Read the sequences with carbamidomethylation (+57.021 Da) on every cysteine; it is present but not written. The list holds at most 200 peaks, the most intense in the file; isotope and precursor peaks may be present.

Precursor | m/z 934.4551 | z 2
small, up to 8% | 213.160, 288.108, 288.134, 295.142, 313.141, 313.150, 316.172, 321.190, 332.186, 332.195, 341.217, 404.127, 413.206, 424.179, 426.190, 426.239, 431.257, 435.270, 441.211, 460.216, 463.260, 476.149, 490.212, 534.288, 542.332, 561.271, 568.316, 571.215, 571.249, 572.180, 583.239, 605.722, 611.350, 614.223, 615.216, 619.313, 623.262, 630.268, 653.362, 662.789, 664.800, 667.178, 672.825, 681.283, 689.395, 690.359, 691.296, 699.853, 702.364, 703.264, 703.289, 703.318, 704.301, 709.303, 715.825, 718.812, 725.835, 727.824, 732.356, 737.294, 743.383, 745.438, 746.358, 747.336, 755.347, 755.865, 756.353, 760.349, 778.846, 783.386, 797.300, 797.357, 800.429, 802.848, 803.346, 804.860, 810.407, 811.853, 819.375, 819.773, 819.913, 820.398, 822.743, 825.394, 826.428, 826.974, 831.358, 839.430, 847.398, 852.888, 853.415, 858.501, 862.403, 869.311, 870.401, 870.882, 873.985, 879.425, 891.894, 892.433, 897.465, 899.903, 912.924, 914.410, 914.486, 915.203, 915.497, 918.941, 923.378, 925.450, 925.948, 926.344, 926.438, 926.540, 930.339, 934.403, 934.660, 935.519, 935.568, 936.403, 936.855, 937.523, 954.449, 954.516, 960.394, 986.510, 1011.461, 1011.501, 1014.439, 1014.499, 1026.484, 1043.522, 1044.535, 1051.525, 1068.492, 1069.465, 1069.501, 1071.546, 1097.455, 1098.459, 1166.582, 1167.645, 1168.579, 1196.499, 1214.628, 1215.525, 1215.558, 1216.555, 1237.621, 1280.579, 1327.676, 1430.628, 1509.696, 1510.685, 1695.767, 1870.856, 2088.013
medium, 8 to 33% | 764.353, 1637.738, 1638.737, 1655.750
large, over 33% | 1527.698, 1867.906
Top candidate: LVQPSQFGGEPCHVQGK
Posterior probability: 99%
Modifications: only the fixed ones; Precursor mass error: -4.8 ppm; Matched intensity: 74%; Cleavages seen: 11 of 16; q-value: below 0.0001; Measured neutral mass: 1866.896 Da; Stretches of unproven order: L1-V2, S5-Q6, P11-C12, Q15-K17
Assigned peaks: 213.160 (b2) | 295.142 (QPS-H2O internal) | 313.150 (QPS internal) | 332.195 (y3) | 341.217 (b3) | 431.257 (y4) | 441.211 (QPSQ internal) | 460.216 (PSQF internal) | 568.316 (y5) | 653.362 (b6) | 715.825 (y13^2+) | 755.347 (y14-H2O^2+) | 760.349 (b14-NH3^2+) | 764.353 (y14^2+) | 800.429 (b7) | 819.375 (y15-H2O^2+) | 825.394 (y7) | 839.430 (b8-H2O) | 852.888 (b16-NH3^2+) | 914.486 (b9) | 925.450 (p-H2O^2+) | 925.948 (p-NH3^2+) | 954.449 (y8) | 1011.461 (y9) | 1026.484 (b10-NH3) | 1043.522 (b10) | 1044.535 (b10 13C) | 1068.492 (y10) | 1215.558 (y11) | 1216.555 (y11 13C) | 1430.628 (y13) | 1509.696 (y14-H2O) | 1527.698 (y14) | 1637.738 (y15-H2O) | 1638.737 (y15-H2O 13C) | 1655.750 (y15) | 1867.906 (p)

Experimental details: Digestion: trypsin. The experiment used timsTOF Pro as its mass spectrometer.